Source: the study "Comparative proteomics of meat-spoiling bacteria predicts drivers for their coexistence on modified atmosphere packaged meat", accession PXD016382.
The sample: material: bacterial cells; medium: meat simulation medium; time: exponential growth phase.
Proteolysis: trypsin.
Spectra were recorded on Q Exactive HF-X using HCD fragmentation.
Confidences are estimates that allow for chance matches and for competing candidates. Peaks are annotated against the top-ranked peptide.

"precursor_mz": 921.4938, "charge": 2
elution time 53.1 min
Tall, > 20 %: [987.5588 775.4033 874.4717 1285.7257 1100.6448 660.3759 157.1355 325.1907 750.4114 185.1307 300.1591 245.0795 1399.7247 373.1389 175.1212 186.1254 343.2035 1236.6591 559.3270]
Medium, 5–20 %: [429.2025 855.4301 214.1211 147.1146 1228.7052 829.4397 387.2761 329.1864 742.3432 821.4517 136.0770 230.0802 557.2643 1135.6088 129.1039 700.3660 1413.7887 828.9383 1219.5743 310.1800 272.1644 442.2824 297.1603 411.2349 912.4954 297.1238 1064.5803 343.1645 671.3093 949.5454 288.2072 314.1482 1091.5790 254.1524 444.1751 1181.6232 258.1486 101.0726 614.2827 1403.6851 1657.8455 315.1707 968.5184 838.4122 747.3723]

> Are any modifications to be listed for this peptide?
Negative.

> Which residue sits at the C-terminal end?
Arginine, R.

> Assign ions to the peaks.
  175.1212 y1
  288.2072 y2
  387.2761 y3
  559.3270 y5
  660.3759 y6
  775.4033 y7
  874.4717 y8
  987.5588 y9
  1100.6448 y10
  1228.7052 y11
  1285.7257 y12
  1413.7887 y13
  1657.8455 y15
  829.4397 y15(2+)
  185.1307 b2
  300.1591 b3
  429.2025 b4
  557.2643 b5
  614.2827 b6
  742.3432 b7
  855.4301 b8
  968.5184 b9
  838.4122 b8-17
  157.1355 a2
  272.1644 a3
  912.4954 parent-18(2+)
  245.0795 DE internal
  314.1482 QGQ internal
  373.1389 DEQ internal
  101.0726 immonium Q

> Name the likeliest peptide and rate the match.
AIDEQGQLLVDTGDVIR - 0.99

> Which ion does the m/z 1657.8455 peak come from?
m/z 1657.8455: y15, the last 15 residues (DEQGQLLVDTGDVIR), charge 1+.